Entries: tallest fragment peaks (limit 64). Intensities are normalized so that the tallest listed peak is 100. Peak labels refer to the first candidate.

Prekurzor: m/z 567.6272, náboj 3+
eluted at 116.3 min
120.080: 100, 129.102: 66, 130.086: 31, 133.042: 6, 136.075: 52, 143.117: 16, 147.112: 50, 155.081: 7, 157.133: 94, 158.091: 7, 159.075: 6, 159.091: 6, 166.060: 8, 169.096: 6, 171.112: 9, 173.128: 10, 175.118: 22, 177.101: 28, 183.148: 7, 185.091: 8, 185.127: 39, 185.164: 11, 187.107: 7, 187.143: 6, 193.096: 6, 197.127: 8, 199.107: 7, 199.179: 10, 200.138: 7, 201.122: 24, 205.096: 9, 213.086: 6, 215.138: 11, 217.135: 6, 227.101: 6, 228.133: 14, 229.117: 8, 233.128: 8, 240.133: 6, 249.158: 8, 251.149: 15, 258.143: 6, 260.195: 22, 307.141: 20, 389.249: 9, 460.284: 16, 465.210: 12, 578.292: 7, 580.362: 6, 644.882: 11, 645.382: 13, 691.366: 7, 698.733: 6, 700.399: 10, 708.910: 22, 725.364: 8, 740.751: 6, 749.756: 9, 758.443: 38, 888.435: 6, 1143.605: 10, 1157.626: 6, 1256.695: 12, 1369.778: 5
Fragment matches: 147.112 -> y1; 307.141 -> y2; 465.210 -> y4; 578.292 -> y5; 725.364 -> y6; 888.435 -> y7; 258.143 -> b2; 129.102 -> y1-H2O; 130.086 -> y1-NH3; 240.133 -> b2-H2O; 169.096 -> b3-H2O++; 120.080 -> F immonium; 133.042 -> C(cam) immonium; 136.075 -> Y immonium
ID: EKPTFIPYFISAC(cam)K - confident
Modified residues: carbamidomethylation on C13
Calculated monoisotopic mass: 1699.8644 Da
Error: -2.7 ppm
Matched intensity: 37%
Bond coverage: 7 of 13
From protein: Transcription elongation factor SPT6 (SUPT6H, A0A671U1N2)
Precursor neutral mass: 1699.860 Da

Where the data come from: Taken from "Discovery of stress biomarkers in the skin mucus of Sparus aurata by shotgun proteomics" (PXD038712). The sample is from Sparus aurata. Recorded for this sample: material: skin mucus; treatment: hypoxia. The digest was prepared with trypsin. Spectrometer: Q Exactive.